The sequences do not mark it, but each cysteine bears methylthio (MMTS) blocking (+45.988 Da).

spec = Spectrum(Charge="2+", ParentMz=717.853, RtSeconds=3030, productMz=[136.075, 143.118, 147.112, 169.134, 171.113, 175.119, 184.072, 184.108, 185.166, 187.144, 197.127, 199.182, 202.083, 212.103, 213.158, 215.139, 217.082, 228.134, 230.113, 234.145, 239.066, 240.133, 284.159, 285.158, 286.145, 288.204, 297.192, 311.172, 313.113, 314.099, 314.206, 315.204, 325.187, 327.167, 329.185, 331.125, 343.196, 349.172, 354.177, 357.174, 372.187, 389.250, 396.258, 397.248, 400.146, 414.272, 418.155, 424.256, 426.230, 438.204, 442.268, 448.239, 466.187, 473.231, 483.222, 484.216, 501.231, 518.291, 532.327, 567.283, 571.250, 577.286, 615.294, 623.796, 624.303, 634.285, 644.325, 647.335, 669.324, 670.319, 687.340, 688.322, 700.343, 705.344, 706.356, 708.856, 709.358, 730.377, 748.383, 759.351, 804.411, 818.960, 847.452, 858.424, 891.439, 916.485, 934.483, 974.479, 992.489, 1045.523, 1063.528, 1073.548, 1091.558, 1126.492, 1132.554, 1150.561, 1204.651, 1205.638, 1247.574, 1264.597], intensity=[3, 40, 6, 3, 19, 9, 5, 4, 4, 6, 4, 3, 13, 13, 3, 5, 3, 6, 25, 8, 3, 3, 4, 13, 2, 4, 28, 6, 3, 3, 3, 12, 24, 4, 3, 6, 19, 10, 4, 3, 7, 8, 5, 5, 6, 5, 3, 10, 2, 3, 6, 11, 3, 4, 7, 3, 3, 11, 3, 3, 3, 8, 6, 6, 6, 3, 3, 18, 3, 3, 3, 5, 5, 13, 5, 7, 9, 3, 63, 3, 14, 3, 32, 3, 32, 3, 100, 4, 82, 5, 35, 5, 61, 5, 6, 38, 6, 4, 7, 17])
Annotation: 934.483 [y8] | 748.383 [y6] | 143.118 [a2] | 1150.561 [y10] | 1063.528 [y9] | 847.452 [y7] | 171.113 [b2] | 647.335 [y5] | 1264.597 [y11] | 202.083 [int. NS] | 285.158 [b3] | 518.291 [y4] | 175.119 [y1] | 709.358 [p-H2O 2+ isotope] | 389.250 [y3] | 708.856 [p-H2O 2+] | 1247.574 [y11-NH3] | 372.187 [b4] | 483.222 [b5-H2O] | 331.125 [int. NSE] | 624.303 [y11-H2O 2+ isotope] | 228.134 [int. LN] | 1132.554 [y10-H2O] | 623.796 [y11-H2O 2+] | 187.144 [int. TL-CO] | 215.139 [int. TL] | 184.072 [int. NS-H2O] | 1045.523 [y9-H2O] | 354.177 [b4-H2O] | 288.204 [y2] | 197.127 [int. TL-H2O] | 313.113 [int. NSE-H2O] | 669.324 [b7-H2O] | 730.377 [y6-H2O] | 501.231 [b5] | 217.082 [int. SE] | 916.485 [y8-H2O] | 418.155 [int. NSES]
Top candidate: GLNSESVTEETLR
Probability: 0.90
Alternative assignments: none found
Chemical formula: C58H99N17O25; Monoisotopic mass: 1433.6998 Da; Matched intensity: 49%; Cleavages seen: 11 of 12; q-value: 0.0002; From protein: Carbamoyl-phosphate synthase [ammonia], mitochondrial (Cps1, P07756); Position in protein: 893-905

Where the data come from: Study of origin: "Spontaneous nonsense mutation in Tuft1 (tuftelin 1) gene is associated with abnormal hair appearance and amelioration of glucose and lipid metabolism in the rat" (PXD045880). The sample was taken from Rattus norvegicus. The sample: strain: BXH6 recombinant inbred; material: liver; genotype: Tuft1 nonsense mutant. Digestion of the proteins employed trypsin. Instrument: Orbitrap Exploris 480; fragmentation: HCD.